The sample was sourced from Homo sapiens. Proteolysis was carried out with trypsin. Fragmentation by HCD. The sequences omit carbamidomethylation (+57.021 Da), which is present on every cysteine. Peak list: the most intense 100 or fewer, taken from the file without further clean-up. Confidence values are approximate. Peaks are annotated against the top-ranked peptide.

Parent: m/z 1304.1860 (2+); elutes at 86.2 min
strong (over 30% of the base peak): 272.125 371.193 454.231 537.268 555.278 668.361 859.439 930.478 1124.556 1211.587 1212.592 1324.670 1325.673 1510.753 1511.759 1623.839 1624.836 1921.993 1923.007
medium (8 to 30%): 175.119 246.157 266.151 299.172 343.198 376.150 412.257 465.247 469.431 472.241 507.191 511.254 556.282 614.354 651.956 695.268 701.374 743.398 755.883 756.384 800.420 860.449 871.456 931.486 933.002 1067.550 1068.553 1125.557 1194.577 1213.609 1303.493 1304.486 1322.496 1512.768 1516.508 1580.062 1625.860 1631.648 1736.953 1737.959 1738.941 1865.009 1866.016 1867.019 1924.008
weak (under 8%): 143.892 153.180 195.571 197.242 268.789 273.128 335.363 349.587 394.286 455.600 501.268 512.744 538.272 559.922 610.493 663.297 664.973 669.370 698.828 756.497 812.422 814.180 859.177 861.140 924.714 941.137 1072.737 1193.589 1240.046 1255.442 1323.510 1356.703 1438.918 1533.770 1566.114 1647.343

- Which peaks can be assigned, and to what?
  175.119 y1; 246.157 y2; 701.374 y7; 859.439 y9; 930.478 y10; 1067.550 y11; 1124.556 y12; 1211.587 y13; 1324.670 y14; 1510.753 y15; 755.883 y15++; 1623.839 y16; 812.422 y16++; 933.002 y19++; 1921.993 y20; 272.125 b2; 371.193 b3; 472.241 b4; 743.398 b7; 800.420 b8; 871.456 b9; 1193.589 y13-H2O; 1194.577 y13-NH3; 454.231 b4-H2O; 555.278 b5-H2O; 668.361 b6-H2O; 343.198 a3; 299.172 int LGGA; 273.128 b2 isotope; 556.282 b5-H2O isotope; 669.370 b6-H2O isotope; 756.384 y15++ isotope; 860.449 y9 isotope; 931.486 y10 isotope; 1068.553 y11 isotope; 1125.557 y12 isotope; 1212.592 y13 isotope; 1325.673 y14 isotope; 1511.759 y15 isotope; 1512.768 y15 2nd isotope; 1624.836 y16 isotope; 1923.007 y20 isotope; 1924.008 y20 2nd isotope

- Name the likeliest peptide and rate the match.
  [Carbamyl]-DLVTTLGGALLWLSGHAGTQAQGAAR
Match confidence: confident